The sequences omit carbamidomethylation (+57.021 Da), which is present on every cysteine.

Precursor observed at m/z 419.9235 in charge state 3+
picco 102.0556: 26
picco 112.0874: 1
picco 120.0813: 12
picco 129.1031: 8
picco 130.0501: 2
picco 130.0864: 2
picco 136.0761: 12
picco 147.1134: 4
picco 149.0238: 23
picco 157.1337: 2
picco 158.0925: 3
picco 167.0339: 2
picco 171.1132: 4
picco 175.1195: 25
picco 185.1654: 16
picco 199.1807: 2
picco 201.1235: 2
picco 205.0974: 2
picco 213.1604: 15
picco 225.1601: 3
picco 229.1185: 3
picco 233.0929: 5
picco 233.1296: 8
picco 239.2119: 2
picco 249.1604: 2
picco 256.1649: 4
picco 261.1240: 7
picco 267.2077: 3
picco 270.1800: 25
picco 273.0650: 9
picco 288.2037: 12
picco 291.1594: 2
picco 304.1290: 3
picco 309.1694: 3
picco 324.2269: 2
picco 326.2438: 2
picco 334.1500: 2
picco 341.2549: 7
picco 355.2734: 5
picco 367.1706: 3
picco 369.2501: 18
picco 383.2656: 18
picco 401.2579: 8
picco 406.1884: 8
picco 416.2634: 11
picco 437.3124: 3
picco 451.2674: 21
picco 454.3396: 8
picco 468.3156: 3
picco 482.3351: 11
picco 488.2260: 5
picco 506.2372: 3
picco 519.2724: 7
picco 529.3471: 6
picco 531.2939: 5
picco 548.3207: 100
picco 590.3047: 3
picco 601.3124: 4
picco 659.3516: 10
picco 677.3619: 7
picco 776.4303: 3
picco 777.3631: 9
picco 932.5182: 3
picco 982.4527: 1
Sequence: IVLGVVEPYLR
ID confidence: 99%
Theoretical neutral mass: 1256.7493 Da | Share of listed intensity explained: 68% | Backbone bonds with an ion: 9 of 10 | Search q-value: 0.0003 | From protein: Serine/threonine-protein phosphatase 2A activator (SMACR_03446, A0A8S8ZVF7) | Species: Sordaria macrospora | Measured neutral mass: 1256.749 Da | Order taken from the database: I1-V2
Ion assignments: 102.0556: immonium E, 112.0874: immonium R-NH3, 136.0761: immonium Y, 158.0925: y1-NH3, 171.1132: internal LG, 175.1195: y1, 185.1654: a2, 201.1235: internal VE-CO, 213.1604: b2, 229.1185: internal VE, 233.1296: internal PY-CO, 256.1649: internal GVV, 261.1240: internal PY, 270.1800: internal VLG, 288.2037: y2, 326.2438: b3, 355.2734: a4, 369.2501: internal VLGV, 383.2656: b4, 451.2674: y3, 454.3396: a5, 482.3351: b5, 531.2939: y4-NH3, 548.3207: y4, 659.3516: y5-H2O, 677.3619: y5, 776.4303: y6, 932.5182: y8

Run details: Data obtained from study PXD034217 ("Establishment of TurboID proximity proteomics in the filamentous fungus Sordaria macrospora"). Organism: Sordaria macrospora. Proteolysis: trypsin. MS/MS acquired on Q Exactive HF. Multiply charged fragments may be listed at their singly charged m/z, since the data were charge-deconvoluted.